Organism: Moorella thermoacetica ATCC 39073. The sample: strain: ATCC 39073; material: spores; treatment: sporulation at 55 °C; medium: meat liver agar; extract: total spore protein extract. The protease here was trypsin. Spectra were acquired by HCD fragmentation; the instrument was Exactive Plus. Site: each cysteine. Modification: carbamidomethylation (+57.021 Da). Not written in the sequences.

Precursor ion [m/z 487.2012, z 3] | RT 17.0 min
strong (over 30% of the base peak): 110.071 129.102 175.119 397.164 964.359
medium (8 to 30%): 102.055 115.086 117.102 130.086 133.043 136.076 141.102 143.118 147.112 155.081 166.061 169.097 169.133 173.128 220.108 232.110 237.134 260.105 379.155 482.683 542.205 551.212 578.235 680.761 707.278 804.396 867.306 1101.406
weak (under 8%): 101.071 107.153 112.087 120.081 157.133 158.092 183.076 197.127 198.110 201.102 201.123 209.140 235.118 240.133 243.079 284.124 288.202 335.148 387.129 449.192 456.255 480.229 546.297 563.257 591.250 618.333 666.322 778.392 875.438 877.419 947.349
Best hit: VCVHPCEENCR (prob. 0.99)
Mods: only the fixed ones | Chemical formula: C56H90N20O20S3 | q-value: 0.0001 | Precursor neutral mass: 1458.582 Da | Stretches of unproven order: none
Peaks accounted for: 175.119 [y1] | 335.148 [y2] | 449.192 [y3] | 578.235 [y4] | 707.278 [y5] | 867.306 [y6] | 964.359 [y7] | 482.683 [y7²⁺] | 551.212 [y8²⁺] | 680.761 [y10²⁺] | 260.105 [b2] | 158.092 [y1-NH3] | 542.205 [y8-H2O²⁺] | 232.110 [a2] | 209.140 [int. VH-CO] | 235.118 [int. HP] | 237.134 [int. VH] | 397.164 [int. CVH] | 102.055 [immonium E] | 110.071 [immonium H] | 112.087 [immonium R-NH3] | 133.043 [immonium C(cam)]